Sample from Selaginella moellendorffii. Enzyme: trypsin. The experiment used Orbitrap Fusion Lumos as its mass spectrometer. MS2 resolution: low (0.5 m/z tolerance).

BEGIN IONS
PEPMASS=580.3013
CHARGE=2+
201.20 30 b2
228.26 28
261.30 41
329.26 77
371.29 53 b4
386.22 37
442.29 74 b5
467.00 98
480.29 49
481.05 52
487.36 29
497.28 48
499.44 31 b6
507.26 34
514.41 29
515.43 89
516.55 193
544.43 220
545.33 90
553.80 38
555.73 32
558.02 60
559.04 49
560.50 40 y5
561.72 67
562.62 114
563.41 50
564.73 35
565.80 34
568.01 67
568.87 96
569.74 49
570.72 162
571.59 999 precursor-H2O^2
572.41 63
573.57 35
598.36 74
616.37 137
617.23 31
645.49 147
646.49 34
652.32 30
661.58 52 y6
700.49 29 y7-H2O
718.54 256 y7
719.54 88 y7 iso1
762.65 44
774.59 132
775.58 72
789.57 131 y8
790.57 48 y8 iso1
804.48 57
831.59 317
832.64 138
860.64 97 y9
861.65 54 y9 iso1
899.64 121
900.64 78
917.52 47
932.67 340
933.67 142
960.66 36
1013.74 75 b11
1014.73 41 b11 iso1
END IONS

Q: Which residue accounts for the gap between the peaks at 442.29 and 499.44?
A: The gap is 57.15, which matches glycine (G), residue mass 57.02.

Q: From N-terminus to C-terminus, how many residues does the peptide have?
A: Its length is 12 residues.

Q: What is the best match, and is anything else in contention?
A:
#1 AEVAAGTENGIK | 0.99

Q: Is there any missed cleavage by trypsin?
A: Zero missed sites.